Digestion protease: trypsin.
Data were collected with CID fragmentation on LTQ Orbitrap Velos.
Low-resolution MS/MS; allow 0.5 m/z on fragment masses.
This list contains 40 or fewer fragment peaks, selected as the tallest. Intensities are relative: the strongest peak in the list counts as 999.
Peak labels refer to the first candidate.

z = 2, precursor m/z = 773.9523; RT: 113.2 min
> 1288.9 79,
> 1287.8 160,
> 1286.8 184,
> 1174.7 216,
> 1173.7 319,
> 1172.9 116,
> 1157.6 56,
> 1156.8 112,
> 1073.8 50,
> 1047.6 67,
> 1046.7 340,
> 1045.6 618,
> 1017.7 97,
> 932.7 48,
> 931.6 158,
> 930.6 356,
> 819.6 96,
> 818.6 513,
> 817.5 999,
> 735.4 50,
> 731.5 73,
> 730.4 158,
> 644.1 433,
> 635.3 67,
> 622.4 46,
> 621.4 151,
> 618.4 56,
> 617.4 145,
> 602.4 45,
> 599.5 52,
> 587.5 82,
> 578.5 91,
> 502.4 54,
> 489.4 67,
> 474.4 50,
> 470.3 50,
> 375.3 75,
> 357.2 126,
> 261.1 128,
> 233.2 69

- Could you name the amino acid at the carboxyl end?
  It is lysine (K).

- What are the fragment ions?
  y3 375.3 | y5 621.4 | y7 817.5 | y8 930.6 | y9 1045.6 | y10 1173.7 | y10++ 587.5 | y11 1286.8 | y11++ 644.1 | b2 261.1 | b4 502.4 | b5 617.4 | b6 730.4 | b9 1073.8 | b10 1172.9 | y10-NH3 1156.8 | y10-H2O++ 578.5 | b5-H2O 599.5 | a2 233.2 | y3-H2O or b3-NH3 357.2 | b5 iso1 618.4 | y5 iso1 622.4 | b6 iso1 731.5 | y7 iso1 818.6 | y8 iso1 931.6 | y9 iso1 1046.7 | y10-NH3 iso1 1157.6 | y10 iso1 1174.7

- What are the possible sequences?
  FIIQDLPVFVDLK
Confidence: 0.90

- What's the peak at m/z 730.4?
  m/z 730.4 is assigned as b6, that is, the first 6 residues (FIIQDL), charge 1+.

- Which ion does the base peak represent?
  m/z 817.5 is assigned as y7, that is, the last 7 residues (PVFVDLK), charge 1+.